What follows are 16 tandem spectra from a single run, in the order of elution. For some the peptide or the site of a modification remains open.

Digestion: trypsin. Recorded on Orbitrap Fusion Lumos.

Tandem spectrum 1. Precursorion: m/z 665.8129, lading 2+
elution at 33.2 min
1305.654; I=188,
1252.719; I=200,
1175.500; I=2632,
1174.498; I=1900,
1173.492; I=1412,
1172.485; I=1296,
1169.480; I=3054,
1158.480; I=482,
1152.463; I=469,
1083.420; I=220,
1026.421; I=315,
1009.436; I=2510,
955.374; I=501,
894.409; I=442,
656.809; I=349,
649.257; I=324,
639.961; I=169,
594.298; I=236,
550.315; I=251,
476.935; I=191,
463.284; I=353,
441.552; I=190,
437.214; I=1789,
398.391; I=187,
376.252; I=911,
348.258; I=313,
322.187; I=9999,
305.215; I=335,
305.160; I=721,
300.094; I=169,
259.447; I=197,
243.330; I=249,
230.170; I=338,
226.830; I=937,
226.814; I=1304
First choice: [+304.2071]-ASSDNN[+0.9840]DFR 0.98
Peak identities: y2 322.187, y3 437.214, y8 955.374, b1 376.252, b2 463.284, b3 550.315, b6 894.409, b7 1009.436, y2-NH3 305.160, y5-NH3 649.257, a1 348.258, precursor-H2O^2 656.809, intact tag 305.215

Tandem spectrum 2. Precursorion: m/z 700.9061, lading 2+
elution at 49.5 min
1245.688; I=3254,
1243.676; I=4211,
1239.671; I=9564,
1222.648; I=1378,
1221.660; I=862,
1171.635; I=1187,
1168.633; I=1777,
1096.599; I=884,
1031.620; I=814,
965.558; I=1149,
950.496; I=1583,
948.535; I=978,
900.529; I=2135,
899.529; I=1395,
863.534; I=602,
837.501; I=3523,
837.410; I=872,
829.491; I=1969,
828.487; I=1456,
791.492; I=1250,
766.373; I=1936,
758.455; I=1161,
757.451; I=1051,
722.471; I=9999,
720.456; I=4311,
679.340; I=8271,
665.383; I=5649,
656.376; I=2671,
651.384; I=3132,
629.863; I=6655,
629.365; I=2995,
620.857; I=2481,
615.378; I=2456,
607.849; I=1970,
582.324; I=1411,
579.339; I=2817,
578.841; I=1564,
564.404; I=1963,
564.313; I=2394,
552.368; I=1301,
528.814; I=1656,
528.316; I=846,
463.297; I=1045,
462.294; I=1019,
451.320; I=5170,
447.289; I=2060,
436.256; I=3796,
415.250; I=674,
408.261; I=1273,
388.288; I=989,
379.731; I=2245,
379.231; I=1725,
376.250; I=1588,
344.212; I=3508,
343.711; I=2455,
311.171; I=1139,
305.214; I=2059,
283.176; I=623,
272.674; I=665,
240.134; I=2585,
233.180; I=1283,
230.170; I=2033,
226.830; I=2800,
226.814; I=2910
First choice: [+304.2071]-MQN[+0.9840]SALK[+304.2071] 0.99
Peak identities: y1 451.320, y2 564.404, y4 722.471, y5 837.501, y6 965.558, b1 436.256, b2 564.313, b3 679.340, b4 766.373, b5 837.410, b6 950.496, y6-NH3 948.535, a1 408.261, intact tag 305.214

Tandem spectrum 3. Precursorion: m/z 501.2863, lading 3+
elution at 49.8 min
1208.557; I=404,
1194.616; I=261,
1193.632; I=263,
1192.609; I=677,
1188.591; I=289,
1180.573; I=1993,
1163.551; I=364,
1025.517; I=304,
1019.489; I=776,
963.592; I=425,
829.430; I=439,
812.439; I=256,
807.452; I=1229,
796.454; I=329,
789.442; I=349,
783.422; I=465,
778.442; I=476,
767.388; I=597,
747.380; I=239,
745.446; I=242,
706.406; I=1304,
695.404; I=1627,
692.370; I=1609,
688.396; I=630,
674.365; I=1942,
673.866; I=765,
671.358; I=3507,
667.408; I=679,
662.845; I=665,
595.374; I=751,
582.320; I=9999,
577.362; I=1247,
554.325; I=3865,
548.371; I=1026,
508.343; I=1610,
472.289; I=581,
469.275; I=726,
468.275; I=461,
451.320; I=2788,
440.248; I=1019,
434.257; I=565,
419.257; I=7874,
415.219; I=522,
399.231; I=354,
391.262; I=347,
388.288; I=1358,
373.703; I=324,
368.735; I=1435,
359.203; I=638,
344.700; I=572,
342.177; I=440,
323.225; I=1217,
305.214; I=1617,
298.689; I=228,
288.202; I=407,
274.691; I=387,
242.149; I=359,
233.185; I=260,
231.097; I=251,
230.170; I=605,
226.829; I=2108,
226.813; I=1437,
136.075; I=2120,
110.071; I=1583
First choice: [+304.2071]-NYITE[-18.0106]SGK[+304.2071] 0.65; or [+304.2071]-NYITES[-18.0106]GK[+304.2071] 0.25
Peak identities (first sequence): y1 451.320, y2 508.343, y3 595.374, y4 706.406, y5 807.452, b1 419.257, b2 582.320, b3 695.404, b4 796.454, y3-H2O 577.362, y4-H2O 688.396, y4-H2O^2 344.700, y5-H2O 789.442, b4-H2O 778.442, a1 391.262, a2 554.325, a3 667.408, Y immonium 136.075, intact tag 305.214

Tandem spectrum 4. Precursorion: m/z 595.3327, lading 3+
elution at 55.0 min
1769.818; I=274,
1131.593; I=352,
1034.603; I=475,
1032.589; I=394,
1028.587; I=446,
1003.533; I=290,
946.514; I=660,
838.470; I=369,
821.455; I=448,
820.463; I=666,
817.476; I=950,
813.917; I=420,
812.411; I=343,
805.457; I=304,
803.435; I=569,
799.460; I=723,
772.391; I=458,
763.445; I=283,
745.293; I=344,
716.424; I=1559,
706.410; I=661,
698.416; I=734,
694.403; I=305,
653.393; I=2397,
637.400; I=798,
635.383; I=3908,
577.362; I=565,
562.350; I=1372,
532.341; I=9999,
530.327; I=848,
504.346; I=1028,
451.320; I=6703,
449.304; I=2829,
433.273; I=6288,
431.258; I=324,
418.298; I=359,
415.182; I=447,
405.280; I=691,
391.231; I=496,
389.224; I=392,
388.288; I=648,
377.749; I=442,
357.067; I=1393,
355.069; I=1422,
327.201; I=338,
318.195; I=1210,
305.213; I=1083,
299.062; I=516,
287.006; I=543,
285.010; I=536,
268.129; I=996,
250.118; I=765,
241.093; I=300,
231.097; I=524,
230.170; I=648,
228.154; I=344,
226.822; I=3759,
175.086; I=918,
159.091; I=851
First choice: [+304.2071]-QVPSTEGQW[+15.9949]K[+304.2071] 0.90
Peak identities: y1 451.320, y2 653.393, y2^2 327.201, y3^2 391.231, y4 838.470, b1 433.273, b2 532.341, b4 716.424, b5 817.476, b6 946.514, b7 1003.533, b8 1131.593, y2-H2O 635.383, y3-H2O 763.445, y4-H2O 820.463, y4-NH3 821.455, b4-H2O 698.416, b5-H2O 799.460, a1 405.280, a2 504.346, internal TE 231.097, internal PSTE 415.182, W immonium 159.091, intact tag 305.213

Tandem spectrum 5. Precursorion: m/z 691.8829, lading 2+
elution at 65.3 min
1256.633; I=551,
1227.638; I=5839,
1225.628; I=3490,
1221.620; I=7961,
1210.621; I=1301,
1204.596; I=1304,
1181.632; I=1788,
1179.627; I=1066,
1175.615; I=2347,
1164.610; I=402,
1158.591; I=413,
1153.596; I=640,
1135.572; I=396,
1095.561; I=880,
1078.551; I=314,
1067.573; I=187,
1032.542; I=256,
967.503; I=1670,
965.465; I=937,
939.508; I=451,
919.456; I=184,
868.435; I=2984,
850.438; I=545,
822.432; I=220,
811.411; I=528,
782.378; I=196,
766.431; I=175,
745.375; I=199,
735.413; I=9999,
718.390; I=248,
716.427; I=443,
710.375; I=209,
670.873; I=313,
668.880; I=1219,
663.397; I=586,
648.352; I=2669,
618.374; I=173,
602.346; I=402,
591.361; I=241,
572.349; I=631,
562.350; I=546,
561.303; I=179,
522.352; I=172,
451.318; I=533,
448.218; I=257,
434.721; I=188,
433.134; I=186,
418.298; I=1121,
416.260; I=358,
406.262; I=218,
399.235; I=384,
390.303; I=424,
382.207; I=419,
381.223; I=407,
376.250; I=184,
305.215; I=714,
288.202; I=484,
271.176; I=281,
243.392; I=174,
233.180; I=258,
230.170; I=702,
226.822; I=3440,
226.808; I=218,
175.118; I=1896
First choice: [+304.2071]-LS[+27.9949]DYGVQLR 0.90
Peak identities: y1 175.118, y2 288.202, y3 416.260, y5 572.349, y6 735.413, y7 850.438, y8 965.465, b1 418.298, b3 648.352, b4 811.411, b5 868.435, b6 967.503, b7 1095.561, y2-NH3 271.176, y3-NH3 399.235, y6-NH3 718.390, a1 390.303, a6 939.508, a7 1067.573, internal YGVQ 448.218, intact tag 305.215

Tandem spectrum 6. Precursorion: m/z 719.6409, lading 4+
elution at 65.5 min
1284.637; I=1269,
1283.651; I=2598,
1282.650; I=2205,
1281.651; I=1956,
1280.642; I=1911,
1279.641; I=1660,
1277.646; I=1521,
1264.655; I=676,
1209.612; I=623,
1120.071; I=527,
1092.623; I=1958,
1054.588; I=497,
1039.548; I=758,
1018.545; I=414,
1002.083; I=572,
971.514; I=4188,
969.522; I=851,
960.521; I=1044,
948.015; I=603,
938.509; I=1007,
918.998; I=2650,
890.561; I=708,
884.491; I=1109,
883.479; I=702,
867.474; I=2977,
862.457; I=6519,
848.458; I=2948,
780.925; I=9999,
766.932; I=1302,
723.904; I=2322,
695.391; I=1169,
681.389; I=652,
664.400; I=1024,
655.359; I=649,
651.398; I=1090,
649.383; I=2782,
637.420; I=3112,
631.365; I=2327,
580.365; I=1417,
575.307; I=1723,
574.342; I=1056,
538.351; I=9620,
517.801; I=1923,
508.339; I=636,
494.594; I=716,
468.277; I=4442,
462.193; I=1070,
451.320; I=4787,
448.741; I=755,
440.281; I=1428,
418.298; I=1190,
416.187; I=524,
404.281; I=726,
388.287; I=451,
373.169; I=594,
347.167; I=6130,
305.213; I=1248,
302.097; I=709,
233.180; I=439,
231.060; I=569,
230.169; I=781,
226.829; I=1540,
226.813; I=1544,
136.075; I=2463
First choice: [+304.2071]-VVYRPDINQGNYLTAN[+0.9840]DVSK[+304.2071] 0.95
Peak identities: y1 451.320, y2 538.351, y3 637.420, y5 867.474, y6 938.509, y7 1039.548, b1 404.281, b6^2 517.801, b7^2 574.342, b8^2 631.365, b9^2 695.391, b10^2 723.904, b11^2 780.925, b12^2 862.457, b13^2 918.998, b14^2 969.522, b17^2 1120.071, b14-H2O^2 960.521, internal N[+0.9840]D 231.060, internal AN[+0.9840]D 302.097, Y immonium 136.075, intact tag 305.213

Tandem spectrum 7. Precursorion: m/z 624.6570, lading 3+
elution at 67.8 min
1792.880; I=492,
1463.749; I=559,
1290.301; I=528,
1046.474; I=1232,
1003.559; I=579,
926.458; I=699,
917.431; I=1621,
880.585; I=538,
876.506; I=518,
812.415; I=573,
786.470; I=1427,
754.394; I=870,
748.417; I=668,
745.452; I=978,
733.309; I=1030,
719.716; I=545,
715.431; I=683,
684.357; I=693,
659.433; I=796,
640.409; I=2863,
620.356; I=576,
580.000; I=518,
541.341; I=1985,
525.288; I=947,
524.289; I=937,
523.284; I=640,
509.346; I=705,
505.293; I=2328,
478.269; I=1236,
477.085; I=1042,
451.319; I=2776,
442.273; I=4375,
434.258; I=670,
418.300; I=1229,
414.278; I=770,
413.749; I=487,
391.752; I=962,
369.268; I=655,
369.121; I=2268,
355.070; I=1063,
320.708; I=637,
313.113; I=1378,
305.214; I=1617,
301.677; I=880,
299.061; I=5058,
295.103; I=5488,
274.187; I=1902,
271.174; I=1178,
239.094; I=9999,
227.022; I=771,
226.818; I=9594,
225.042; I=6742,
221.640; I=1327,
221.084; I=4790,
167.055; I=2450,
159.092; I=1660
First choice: [+304.2071]-HVVWEALS[+27.9949]NDDVR 0.85; or another sequence or form 0.15
Peak identities: y2 274.187, y6 733.309, y8 917.431, y9 1046.474, b1 442.273, b1^2 221.640, b2 541.341, b2^2 271.174, b3 640.409, b3^2 320.708, b4^2 413.749, b5^2 478.269, a1 414.278, W immonium 159.092, intact tag 305.214

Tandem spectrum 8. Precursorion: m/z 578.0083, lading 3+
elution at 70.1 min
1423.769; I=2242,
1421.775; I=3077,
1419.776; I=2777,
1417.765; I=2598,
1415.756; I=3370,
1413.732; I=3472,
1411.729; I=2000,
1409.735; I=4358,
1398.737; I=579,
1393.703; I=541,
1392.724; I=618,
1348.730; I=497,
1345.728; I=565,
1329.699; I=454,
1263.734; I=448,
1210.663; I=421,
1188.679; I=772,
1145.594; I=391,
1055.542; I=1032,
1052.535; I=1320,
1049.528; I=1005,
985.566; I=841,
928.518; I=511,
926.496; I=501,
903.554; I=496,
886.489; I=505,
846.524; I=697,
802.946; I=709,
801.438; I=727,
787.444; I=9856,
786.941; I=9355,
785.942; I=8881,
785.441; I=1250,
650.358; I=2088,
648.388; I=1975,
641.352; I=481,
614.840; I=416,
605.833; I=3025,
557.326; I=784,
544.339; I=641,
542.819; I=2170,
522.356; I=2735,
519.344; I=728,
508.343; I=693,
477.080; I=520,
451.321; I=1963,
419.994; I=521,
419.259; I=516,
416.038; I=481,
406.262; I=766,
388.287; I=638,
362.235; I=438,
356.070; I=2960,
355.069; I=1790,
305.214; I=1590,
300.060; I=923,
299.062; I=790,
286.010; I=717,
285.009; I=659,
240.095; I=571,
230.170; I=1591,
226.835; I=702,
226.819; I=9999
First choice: [+304.2071]-TIEVVGIGDAK[+304.2071] plus a sodium ion in place of a proton (+21.982 Da), site not determined 0.40; or another sequence or form 0.60
Peak identities: y1 451.321, y2 522.356, y6 886.489, y7 985.566, y8^2 542.819, b1 406.262, b2 519.344, b3 648.388, b5 846.524, b6 903.554, b9 1210.663, y3-H2O 641.352, intact tag 305.214

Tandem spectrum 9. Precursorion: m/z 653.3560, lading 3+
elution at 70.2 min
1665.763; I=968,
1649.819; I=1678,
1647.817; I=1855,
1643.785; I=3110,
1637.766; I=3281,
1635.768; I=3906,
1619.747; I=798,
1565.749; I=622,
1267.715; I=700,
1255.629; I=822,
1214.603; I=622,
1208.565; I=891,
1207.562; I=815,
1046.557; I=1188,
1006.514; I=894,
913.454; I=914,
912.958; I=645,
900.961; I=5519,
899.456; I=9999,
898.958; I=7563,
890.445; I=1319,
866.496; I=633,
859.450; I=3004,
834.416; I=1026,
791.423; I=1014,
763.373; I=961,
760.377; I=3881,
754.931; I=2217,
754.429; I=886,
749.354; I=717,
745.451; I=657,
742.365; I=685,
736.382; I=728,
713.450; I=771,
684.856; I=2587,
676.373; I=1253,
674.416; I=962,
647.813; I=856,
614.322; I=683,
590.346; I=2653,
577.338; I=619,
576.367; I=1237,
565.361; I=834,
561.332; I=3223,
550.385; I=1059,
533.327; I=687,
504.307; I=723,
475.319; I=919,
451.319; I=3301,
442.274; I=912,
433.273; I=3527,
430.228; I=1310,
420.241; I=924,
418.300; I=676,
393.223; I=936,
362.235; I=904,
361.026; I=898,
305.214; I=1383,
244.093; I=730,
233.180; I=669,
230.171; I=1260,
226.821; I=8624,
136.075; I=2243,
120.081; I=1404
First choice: [+304.2071]-GIDIYYENVGGK[+304.2071], carrying a sodium ion in place of a proton (+21.982 Da) at an undetermined site 0.40; or another sequence or form 0.60
Peak identities: y1 451.319, y3 565.361, y8 1255.629, y9^2 684.856, y10^2 742.365, b1 362.235, b2 475.319, b3 590.346, b5 866.496, Y immonium 136.075, intact tag 305.214

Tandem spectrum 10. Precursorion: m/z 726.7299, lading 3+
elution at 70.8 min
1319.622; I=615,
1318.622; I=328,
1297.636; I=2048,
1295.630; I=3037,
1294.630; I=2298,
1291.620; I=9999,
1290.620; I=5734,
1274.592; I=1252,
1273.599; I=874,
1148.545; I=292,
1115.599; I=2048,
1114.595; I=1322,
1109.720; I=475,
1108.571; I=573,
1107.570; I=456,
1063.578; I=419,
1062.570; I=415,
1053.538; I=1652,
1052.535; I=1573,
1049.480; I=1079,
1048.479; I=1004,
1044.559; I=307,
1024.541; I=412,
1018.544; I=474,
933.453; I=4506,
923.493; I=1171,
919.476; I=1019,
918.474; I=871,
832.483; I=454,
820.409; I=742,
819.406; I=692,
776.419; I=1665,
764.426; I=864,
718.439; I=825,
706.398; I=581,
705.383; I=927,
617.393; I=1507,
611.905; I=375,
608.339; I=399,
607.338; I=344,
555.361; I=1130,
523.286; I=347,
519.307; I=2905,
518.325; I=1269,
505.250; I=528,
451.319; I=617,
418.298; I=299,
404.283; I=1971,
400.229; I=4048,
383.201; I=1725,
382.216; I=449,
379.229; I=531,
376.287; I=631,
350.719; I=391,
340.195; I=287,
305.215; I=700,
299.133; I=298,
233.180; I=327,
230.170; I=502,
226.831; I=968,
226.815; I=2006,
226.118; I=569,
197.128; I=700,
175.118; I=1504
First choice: [+304.2071]-VNVTGGTEPVVNTVSGWR as its M+2 isotope 0.99
Peak identities: y1 175.118, y4 505.250, y7 819.406, y8 918.474, y10 1114.595, b1 404.283, b2 518.325, b3 617.393, b4 718.439, b6 832.483, b8 1062.570, b8-H2O 1044.559, a1 376.287, intact tag 305.215, y7 13C 820.409, y8 13C 919.476, b8 13C 1063.578, y10 13C 1115.599

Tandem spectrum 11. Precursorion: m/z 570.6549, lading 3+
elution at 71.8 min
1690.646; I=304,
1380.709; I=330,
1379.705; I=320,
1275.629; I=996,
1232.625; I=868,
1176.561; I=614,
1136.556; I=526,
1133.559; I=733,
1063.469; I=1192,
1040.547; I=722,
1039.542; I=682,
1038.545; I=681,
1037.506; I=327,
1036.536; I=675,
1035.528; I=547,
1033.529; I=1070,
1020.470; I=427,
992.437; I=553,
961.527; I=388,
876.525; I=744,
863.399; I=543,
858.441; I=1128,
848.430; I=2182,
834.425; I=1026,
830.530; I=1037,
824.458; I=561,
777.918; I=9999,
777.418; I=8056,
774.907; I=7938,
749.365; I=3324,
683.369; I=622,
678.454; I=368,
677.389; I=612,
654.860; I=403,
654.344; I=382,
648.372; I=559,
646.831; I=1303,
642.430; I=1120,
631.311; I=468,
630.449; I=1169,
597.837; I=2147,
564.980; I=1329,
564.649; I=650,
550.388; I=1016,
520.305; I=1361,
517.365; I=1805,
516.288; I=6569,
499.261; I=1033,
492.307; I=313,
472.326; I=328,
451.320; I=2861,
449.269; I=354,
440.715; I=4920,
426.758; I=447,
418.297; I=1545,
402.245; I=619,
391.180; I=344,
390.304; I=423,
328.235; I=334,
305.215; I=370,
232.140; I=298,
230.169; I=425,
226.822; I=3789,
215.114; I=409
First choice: [+304.2071]-IVLAEVQDNGIGR with a sodium ion in place of a proton (+21.982 Da); the site is not settled 0.90
Peak identities: y2 232.140, y4 402.245, y5 516.288, y7^2 391.180, y8^2 440.715, y12^2 646.831, b1 418.297, b2 517.365, b3 630.449, b5 830.530, y2-NH3 215.114, y5-NH3 499.261, y8-NH3 863.399, y9-NH3 992.437, y10-NH3 1063.469, y11-NH3 1176.561, y12-NH3 1275.629, a1 390.304, precursor-H2O^3 564.649, precursor-NH3^3 564.980, intact tag 305.215

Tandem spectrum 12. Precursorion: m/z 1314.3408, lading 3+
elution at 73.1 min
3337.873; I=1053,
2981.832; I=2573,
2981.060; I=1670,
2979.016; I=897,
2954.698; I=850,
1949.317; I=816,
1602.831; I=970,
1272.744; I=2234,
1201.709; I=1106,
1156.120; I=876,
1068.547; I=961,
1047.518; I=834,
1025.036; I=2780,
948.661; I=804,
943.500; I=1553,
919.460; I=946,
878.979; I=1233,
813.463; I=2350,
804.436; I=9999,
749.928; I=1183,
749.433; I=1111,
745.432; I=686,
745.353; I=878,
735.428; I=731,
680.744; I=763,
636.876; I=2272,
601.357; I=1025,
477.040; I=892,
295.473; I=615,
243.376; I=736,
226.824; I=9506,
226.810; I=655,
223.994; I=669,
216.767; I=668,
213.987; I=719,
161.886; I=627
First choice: [+304.2071]-SK[+304.2071]EFTAPQQMEYSTTGGNLTLQDPGNYVVR as its M+1 isotope 0.90
Peak identities: y7 804.436, y8 919.460, y9 1047.518, y15 1602.831, b5 1201.709, b5^2 601.357, b6 1272.744, b6^2 636.876, b8^2 749.433, b9^2 813.463, b10^2 878.979, b11^2 943.500, b12^2 1025.036, b13^2 1068.547, b8^2 13C 749.928

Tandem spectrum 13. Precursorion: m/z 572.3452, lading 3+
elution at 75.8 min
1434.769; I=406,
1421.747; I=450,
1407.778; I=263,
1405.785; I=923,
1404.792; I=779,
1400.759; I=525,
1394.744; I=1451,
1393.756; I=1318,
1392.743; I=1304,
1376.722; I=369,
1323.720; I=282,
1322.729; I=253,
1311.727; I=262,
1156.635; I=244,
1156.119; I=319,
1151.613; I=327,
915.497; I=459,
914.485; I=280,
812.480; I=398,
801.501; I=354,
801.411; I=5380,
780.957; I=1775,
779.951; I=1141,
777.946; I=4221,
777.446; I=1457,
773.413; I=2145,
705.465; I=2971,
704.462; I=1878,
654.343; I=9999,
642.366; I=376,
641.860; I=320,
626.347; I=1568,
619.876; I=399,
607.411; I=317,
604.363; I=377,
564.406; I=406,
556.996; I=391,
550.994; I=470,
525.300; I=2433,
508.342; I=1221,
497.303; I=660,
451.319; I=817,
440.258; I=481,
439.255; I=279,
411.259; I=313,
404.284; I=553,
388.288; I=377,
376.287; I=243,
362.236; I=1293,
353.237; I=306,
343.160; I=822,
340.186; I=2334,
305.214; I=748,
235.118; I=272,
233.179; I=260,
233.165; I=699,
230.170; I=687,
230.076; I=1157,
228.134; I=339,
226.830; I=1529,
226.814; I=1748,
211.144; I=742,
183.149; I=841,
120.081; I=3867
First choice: none found

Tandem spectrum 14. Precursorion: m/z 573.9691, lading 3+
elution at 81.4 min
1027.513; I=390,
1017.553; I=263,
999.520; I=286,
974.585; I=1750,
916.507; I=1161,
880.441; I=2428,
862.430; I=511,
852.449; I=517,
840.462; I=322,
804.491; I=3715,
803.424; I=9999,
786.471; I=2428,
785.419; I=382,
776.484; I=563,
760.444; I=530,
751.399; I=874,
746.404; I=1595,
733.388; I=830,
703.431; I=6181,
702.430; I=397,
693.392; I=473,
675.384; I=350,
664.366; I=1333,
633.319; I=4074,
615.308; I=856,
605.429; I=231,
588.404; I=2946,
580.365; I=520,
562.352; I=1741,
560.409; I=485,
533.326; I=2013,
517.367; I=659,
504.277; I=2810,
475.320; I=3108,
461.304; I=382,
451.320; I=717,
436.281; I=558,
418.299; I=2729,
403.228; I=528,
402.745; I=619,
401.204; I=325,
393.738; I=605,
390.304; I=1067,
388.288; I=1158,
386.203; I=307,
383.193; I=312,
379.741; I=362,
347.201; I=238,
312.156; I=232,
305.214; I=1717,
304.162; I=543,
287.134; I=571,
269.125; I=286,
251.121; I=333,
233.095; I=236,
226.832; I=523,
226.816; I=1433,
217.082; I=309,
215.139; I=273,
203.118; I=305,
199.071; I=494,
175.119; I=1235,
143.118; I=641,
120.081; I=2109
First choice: [+304.2071]-IDMSEFME[-18.0106]K[+304.2071] 0.70; or another sequence or form 0.30
Peak identities: y1 451.320, y2 562.352, y3 693.392, y3^2 347.201, y4 840.462, b1 418.299, b2 533.326, b3 664.366, b4 751.399, b5 880.441, b6 1027.513, y3-H2O 675.384, b4-H2O 733.388, b5-H2O 862.430, a1 390.304, a5 852.449, a6 999.520, F immonium 120.081, intact tag 305.214

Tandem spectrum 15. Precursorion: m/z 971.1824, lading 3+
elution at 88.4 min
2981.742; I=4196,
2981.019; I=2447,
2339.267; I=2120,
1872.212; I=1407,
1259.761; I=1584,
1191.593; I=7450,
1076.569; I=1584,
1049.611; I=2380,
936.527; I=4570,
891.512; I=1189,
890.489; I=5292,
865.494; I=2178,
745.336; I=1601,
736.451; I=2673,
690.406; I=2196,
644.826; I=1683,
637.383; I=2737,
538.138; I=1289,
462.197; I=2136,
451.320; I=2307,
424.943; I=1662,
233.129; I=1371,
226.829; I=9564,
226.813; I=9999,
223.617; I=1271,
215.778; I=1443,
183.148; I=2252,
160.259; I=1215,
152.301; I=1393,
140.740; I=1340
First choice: [+304.2071]-GQTVAEWDPYSNPIIAEVS[+27.9949]AK[+304.2071] 0.90
Peak identities: y1 451.320, y3 637.383, y4 736.451, y5 865.494, y6 936.527, y7 1049.611, y9 1259.761, b4 690.406, b6 890.489, b7 1076.569, b8 1191.593, internal PYSN 462.197

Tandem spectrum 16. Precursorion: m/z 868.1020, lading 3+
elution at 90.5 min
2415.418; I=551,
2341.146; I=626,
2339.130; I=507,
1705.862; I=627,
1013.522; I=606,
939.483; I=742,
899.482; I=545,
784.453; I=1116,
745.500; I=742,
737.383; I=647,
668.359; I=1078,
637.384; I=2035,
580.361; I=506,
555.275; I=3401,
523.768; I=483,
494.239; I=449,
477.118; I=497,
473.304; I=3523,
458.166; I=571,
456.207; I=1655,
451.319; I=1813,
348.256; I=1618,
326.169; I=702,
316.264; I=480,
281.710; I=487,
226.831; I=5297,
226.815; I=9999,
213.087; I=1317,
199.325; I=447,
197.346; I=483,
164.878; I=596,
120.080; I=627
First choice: [+304.2071]-C[+47.9847]VLSYGAFPDIANDFGEK[+304.2071] 0.90
Peak identities: y1 451.319, y2 580.361, y3 637.384, y4 784.453, y5 899.482, y6 1013.522, b1 456.207, b2 555.275, b3 668.359, b4-H2O 737.383, internal PDI 326.169, F immonium 120.080